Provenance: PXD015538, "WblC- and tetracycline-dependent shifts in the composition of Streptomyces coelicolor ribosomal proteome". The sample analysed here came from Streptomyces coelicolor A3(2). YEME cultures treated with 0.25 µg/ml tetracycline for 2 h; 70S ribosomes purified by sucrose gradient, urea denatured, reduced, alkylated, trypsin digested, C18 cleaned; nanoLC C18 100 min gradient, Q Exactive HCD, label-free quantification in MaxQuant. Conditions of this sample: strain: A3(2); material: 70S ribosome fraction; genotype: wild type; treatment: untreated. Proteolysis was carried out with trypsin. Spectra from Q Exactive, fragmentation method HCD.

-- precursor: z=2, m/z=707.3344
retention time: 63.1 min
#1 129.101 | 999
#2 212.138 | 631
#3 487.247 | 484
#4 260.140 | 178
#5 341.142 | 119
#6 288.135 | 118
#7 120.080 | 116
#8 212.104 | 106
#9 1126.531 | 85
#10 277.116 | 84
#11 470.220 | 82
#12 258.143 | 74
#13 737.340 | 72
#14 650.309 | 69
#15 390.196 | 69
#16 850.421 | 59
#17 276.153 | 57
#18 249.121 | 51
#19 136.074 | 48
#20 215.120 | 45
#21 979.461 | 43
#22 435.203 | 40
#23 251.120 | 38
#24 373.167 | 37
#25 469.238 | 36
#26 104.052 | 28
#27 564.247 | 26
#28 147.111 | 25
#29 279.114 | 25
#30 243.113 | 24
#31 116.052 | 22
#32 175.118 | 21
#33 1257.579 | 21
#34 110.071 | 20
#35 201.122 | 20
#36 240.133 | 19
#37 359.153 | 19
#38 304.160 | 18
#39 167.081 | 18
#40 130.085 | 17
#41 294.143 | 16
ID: (cam)-VMFELSYPNEK, 90%
PTMs: carbamidomethylation on the N-terminus
Elemental formula: C64H96N14O20S
Matched intensity: 76%
Backbone bonds with an ion: 10 of 10
Protein match: Large ribosomal subunit protein uL16 (rplP, Q9L0D3)
Residues: 102-112
Protein's organism: Streptomyces coelicolor
Order taken from the database: none
Peak identities: 104.052 [M immonium], 120.080 [F immonium], 129.101 [a1], 130.085 [y1-NH3], 136.074 [Y immonium], 147.111 [y1], 201.122 [LS internal], 249.121 [FE-CO internal], 251.120 [MF-CO internal], 258.143 [y2-H2O], 260.140 [a2], 276.153 [y2], 277.116 [FE internal], 279.114 [MF internal], 288.135 [b2], 341.142 [PNE internal], 373.167 [y3-NH3], 390.196 [y3], 435.203 [b3], 469.238 [y4-H2O], 470.220 [y4-NH3], 487.247 [y4], 564.247 [b4], 650.309 [y5], 737.340 [y6], 850.421 [y7], 979.461 [y8], 1126.531 [y9], 1257.579 [y10]